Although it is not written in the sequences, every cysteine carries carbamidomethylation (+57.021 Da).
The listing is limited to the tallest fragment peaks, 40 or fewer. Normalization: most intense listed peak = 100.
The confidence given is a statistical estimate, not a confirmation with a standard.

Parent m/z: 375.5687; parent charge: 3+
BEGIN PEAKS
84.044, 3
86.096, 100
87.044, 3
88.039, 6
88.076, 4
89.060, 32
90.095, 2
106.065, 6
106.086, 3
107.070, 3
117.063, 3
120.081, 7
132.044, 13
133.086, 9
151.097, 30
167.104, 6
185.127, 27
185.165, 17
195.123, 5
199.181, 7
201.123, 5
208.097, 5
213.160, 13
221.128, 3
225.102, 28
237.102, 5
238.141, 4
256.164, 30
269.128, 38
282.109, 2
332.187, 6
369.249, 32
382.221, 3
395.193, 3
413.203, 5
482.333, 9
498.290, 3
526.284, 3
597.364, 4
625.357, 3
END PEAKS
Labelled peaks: 185.127 is y1 +R(+10) | 256.164 is y2 +A | 369.249 is y3 +L | 482.333 is y4 +L | 597.364 is y5 +D | 213.160 is b2 +VL | 625.357 is b6-H2O | 185.165 is a2 | 86.096 is L/I immonium | 88.039 is D immonium
Hits: {"VLITTDLLAR(+10)": "almost certain"}
Mods: a heavy SILAC label on R10; Mass error: +0.2 ppm; Bonds covered: 6 of 9; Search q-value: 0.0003; Residues the ladder does not order: V1-L2, I3-T5

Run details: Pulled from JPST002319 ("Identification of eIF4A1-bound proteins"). In terms of species, the sample is from Homo sapiens. Conditions of this sample: strain: HEK293; material: cells; extract: streptavidin pulldown; silac mix: light naive cells vs heavy SBP-tagged eIF4A1-expressing cells. Digestion of the proteins employed trypsin. MS instrument: Q Exactive.